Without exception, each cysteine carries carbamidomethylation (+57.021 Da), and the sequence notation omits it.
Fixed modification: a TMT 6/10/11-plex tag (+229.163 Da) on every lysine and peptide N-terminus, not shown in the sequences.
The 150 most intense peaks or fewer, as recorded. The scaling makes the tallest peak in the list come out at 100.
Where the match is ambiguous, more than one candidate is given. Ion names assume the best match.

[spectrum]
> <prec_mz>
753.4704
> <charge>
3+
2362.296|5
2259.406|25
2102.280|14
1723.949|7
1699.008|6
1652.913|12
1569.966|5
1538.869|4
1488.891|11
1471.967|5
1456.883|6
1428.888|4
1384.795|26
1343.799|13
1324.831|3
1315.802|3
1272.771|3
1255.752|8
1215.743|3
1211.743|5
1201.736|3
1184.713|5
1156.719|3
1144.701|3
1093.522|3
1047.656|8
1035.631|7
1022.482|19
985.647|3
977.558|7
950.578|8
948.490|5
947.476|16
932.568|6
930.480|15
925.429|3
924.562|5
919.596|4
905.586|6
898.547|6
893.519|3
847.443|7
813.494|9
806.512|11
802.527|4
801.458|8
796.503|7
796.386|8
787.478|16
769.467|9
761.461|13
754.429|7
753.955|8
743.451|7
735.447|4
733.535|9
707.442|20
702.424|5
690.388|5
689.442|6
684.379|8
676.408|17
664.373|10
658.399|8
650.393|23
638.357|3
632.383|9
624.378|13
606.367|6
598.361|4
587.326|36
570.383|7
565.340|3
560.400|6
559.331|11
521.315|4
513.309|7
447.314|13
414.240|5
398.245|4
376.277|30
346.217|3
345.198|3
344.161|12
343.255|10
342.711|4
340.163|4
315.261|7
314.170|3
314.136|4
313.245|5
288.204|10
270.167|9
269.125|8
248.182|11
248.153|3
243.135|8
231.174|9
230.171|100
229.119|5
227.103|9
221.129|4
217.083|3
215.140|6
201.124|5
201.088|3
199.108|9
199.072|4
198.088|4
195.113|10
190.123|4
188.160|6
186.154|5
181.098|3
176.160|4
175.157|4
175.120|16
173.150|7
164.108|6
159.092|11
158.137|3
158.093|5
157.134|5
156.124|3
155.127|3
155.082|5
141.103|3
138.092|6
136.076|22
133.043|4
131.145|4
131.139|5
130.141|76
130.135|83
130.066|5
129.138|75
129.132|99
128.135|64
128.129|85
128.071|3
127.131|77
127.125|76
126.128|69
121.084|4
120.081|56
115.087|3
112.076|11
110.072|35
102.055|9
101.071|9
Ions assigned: 376.28 is y1 +K, 447.31 is y2 +A, 560.40 is y3 +I, 689.44 is y4 +E, 802.53 is y5 +L, 1471.97 is y9, 343.26 is b1 +L, 559.33 is b3 +TD, 1144.70 is b6 +LDK, 1215.74 is b7 +A, 1343.80 is b8 +Q, 1456.88 is b9 +L, 1569.97 is b10 +L, 1699.01 is b11 +E, 315.26 is a1, 1315.80 is a8, 1428.89 is a9, 101.07 is Imm-Q, 102.06 is Imm-E, 230.17 is tag ion, 126.13 is tag reporter, 127.13 is tag reporter, 127.13 is tag reporter, 128.13 is tag reporter, 128.14 is tag reporter, 129.13 is tag reporter, 129.14 is tag reporter, 130.14 is tag reporter, 130.14 is tag reporter, 131.14 is tag reporter, 131.15 is tag reporter, 231.17 is tag ion M+1
Top candidate: LTDLDKAQLLEIAK
Confidence in the match: 0.90
Theoretical neutral mass: 2257.3866 Da
Mass error: +1.2 ppm
Matched intensity: 50%
Bonds covered: 11 of 13
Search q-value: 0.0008
Protein match: Protein SON (SON, P18583)
Location: 2050-2063
Residues whose order the peaks leave open: T2-D3, L4-D5

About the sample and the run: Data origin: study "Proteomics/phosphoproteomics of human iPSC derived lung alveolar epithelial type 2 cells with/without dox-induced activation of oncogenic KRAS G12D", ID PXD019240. Sample: Homo sapiens. Proteolysis: trypsin. The spectra were recorded on Q Exactive HF-X. Processing: isotope clusters collapsed and converted to charge 1; other peaks left as measured.